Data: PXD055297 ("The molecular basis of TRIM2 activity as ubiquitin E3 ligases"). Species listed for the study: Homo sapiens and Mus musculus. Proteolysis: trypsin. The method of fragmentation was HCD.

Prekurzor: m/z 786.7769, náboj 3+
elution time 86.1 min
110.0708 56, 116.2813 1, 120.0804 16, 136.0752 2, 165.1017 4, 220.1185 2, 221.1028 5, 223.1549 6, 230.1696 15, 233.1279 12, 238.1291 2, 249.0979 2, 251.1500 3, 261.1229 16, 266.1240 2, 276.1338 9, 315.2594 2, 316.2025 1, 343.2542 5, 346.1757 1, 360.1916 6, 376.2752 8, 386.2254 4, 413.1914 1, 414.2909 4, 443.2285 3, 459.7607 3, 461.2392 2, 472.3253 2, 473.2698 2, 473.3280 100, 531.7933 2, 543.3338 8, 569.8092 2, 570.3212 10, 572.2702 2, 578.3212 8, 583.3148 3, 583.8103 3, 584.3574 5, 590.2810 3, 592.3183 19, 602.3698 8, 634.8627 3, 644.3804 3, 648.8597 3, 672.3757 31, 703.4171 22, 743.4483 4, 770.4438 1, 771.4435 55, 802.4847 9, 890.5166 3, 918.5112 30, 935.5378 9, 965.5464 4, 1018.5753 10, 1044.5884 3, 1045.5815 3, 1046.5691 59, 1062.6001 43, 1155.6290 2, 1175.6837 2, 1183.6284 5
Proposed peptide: (+229.16)-LAEEVFQHIPYVTEPK(+229.16) (confidence 0.99)
Formula: C105[13C]8H174N22[15N]2O30 | Calculated monoisotopic mass: 2357.3037 Da | Share of listed intensity explained: 90% | Bonds covered: 15 of 15 | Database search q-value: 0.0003 | Termini: one end was not made by the enzyme | Residues whose order the peaks leave open: none
Annotated peaks:
110.0708 56 "immonium H", 116.2813 1 "unassigned", 120.0804 16 "immonium F", 136.0752 2 "immonium Y", 165.1017 4 "unassigned", 220.1185 2 "unassigned", 221.1028 5 "unassigned", 223.1549 6 "int HI-28", 230.1696 15 "whole tag", 233.1279 12 "int PY-28", 238.1291 2 "int QH-28", 249.0979 2 "unassigned", 251.1500 3 "int HI", 261.1229 16 "int PY", 266.1240 2 "int QH", 276.1338 9 "int FQ", 315.2594 2 "a1", 316.2025 1 "unassigned", 343.2542 5 "b1", 346.1757 1 "unassigned", 360.1916 6 "int PYV", 376.2752 8 "y1", 386.2254 4 "unassigned", 413.1914 1 "int FQH", 414.2909 4 "b2", 443.2285 3 "unassigned", 459.7607 3 "unassigned", 461.2392 2 "int PYVT", 472.3253 2 "unassigned", 473.2698 2 "unassigned", 473.3280 100 "y2", 531.7933 2 "unassigned", 543.3338 8 "b3", 569.8092 2 "unassigned", 570.3212 10 "unassigned", 572.2702 2 "unassigned", 578.3212 8 "unassigned", 583.3148 3 "b8-18^2", 583.8103 3 "b8-17^2", 584.3574 5 "y3-18", 590.2810 3 "int PYVTE", 592.3183 19 "b8^2", 602.3698 8 "y3", 634.8627 3 "unassigned", 644.3804 3 "a4", 648.8597 3 "b9^2", 672.3757 31 "b4", 703.4171 22 "y4", 743.4483 4 "a5", 770.4438 1 "unassigned", 771.4435 55 "b5", 802.4847 9 "y5", 890.5166 3 "a6", 918.5112 30 "b6", 935.5378 9 "unassigned", 965.5464 4 "y6", 1018.5753 10 "a7", 1044.5884 3 "y7-18", 1045.5815 3 "y7-17", 1046.5691 59 "b7", 1062.6001 43 "y7", 1155.6290 2 "a8", 1175.6837 2 "y8", 1183.6284 5 "b8"